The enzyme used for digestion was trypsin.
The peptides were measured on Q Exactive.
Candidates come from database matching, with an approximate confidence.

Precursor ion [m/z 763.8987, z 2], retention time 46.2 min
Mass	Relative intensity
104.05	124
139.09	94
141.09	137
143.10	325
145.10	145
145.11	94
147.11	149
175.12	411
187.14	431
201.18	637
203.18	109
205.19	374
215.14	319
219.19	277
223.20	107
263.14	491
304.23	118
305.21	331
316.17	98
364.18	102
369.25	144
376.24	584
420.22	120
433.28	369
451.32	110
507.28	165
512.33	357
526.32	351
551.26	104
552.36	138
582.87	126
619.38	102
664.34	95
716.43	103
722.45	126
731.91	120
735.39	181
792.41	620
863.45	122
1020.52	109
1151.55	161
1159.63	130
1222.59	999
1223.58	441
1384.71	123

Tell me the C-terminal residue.
Arginine (R)

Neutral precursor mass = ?
The value is 1525.783 Da, the product of (m/z − 1.00728) and 2.

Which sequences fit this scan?
[iTRAQ8plex]-AMLDQLMGTSR
Assignment confidence: high
Lower-ranked matches: nothing close

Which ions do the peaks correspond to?
792.41 y(7) | 376.24 b(1) | 175.12 y(1) | 735.39 b(4) | 507.28 b(2) | 1151.55 y(10) | 104.05 imm(M) | 863.45 b(5) | 420.22 y(4) | 1020.52 y(9) | 551.26 y(5) | 664.34 y(6)

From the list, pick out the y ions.
y1, y4, y5, y6, y7, y9 and y10.

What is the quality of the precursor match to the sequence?
Since the calculated m/z is 763.9022, the error works out to -4.6 ppm.

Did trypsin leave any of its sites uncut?
It has none.